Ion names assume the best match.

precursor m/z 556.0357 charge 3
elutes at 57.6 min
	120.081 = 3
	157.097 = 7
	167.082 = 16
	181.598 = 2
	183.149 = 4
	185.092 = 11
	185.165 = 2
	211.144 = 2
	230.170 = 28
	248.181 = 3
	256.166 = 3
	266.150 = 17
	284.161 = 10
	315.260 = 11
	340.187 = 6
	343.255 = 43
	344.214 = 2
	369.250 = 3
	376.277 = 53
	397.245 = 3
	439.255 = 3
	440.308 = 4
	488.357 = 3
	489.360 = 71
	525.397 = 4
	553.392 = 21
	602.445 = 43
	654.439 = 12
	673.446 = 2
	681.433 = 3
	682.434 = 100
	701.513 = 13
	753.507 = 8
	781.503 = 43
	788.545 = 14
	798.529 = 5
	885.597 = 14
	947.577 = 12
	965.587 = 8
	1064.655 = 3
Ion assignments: 157.097 -> PS-CO internal; 167.082 -> PS-H2O internal; 183.149 -> PI-CO internal; 185.092 -> PS internal; 211.144 -> PI internal; 230.170 -> tag ion; 266.150 -> VPS-H2O internal; 284.161 -> VPS internal; 315.260 -> a1; 340.187 -> PIE internal; 343.255 -> b1; 376.277 -> y1; 397.245 -> PSVI internal; 439.255 -> PIEV internal; 440.308 -> b2; 489.360 -> y2; 525.397 -> a3; 553.392 -> b3; 602.445 -> y3; 654.439 -> a4; 682.434 -> b4; 701.513 -> y4; 753.507 -> a5; 781.503 -> b5; 788.545 -> y5; 885.597 -> y6; 947.577 -> b7-H2O; 965.587 -> b7; 1064.655 -> b8
Interpretation: (tmt)-LPIEVPSVILK(tmt)
Reliability: 99%
Could also be: none in contention
Theoretical neutral mass: 1665.0846 Da
Error: +0.4 ppm
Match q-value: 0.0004
Measured neutral mass: 1665.085 Da
Residues whose order the peaks leave open: none

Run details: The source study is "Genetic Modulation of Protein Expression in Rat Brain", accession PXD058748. Sample from Rattus norvegicus. Recorded for this sample: material: whole brain. Proteins were digested with trypsin. Run on Orbitrap Fusion, fragmented with HCD.